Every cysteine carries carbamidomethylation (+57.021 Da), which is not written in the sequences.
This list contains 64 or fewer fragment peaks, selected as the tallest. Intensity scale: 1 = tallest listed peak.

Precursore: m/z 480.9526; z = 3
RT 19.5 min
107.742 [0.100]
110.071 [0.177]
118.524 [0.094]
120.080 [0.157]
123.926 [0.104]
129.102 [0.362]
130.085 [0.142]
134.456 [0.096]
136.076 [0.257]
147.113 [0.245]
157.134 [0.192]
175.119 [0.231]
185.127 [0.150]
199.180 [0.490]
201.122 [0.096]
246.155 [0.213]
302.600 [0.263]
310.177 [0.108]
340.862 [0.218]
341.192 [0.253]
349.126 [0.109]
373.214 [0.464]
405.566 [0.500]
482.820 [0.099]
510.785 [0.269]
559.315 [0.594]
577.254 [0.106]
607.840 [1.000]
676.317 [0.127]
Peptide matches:
  LIPPHARPALEAR (fairly high)
Elemental formula: C65H109N21O16; Error: -0.1 ppm; Cleavages seen: 5 of 12; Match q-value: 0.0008; From protein: Protein kinase domain-containing protein (ASPBRDRAFT_198794, A0A1L9UC55); Neutral mass: 1439.836 Da; Order not fixed by the main ion series: H5-P8, A9-E11
Fragment annotation: {"immonium H": 110.07, "int(AL-CO)": 157.13, "y1": 175.12, "int(AL)": 185.13, "a2": 199.18, "y2": 246.16, "y9^2": 510.79, "y5": 559.32, "y11^2": 607.84}

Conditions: In terms of species, the sample is from Aspergillus brasiliensis CBS 101740. Conditions of this sample: strain: CBS 101740; material: conidia; treatment: untreated control; dose: 0 J/cm2. Protease for the digest: trypsin. These spectra were measured on Q Exactive HF.